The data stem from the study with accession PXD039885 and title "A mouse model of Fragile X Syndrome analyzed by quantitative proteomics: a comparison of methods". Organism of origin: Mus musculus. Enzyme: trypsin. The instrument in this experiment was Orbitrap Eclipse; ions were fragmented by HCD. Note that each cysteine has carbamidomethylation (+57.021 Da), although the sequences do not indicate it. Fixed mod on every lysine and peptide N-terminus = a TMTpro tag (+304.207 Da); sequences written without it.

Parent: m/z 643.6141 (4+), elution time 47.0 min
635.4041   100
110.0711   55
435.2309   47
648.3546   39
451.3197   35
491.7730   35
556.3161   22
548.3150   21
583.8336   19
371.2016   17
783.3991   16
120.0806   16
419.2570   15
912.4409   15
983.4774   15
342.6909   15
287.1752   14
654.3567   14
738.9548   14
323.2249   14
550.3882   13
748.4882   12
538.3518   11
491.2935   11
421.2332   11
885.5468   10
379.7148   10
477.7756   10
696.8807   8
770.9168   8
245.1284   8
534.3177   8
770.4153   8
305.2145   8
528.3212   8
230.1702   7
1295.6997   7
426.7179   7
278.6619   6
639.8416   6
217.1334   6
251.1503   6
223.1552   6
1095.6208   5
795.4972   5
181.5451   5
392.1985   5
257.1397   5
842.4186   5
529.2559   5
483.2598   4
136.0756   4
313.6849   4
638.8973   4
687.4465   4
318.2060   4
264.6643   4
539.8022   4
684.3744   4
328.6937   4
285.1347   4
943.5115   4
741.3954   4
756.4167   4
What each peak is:
110.07: H immonium
120.08: F immonium
217.13: PF-CO internal
223.16: HL-CO internal
245.13: PF internal
251.15: HL internal
257.14: FH-CO internal
278.66: b(2)^2+
285.13: FH internal
305.21: cleaved tag
318.21: y(3)^2+
342.69: b(3)^2+
371.20: b(4)^2+
392.20: PFF internal
419.26: b(1)
426.72: b(5)-NH3^2+
435.23: b(5)^2+
451.32: y(1)
483.26: b(6)-NH3^2+
491.77: b(6)^2+
528.32: a(2)
529.26: PFFH internal
538.35: y(2)
539.80: b(7)-NH3^2+
548.32: b(7)^2+
556.32: b(2)
583.83: b(8)^2+
635.40: y(3)
639.84: b(9)-NH3^2+
648.35: b(9)^2+
684.37: b(3)
696.88: b(10)^2+
741.40: b(4)
748.49: y(4)
770.42: b(11)^2+
770.92: b(11)^2+ isotope
885.55: y(5)
1095.62: b(7)
1295.70: b(9)
Best hit: NHQGQLIAEPFFHLPSK (very high)
PTMs: only the fixed ones | Monoisotopic mass: 2570.4255 Da | Precursor error: +0.7 ppm | Share of listed intensity explained: 73% | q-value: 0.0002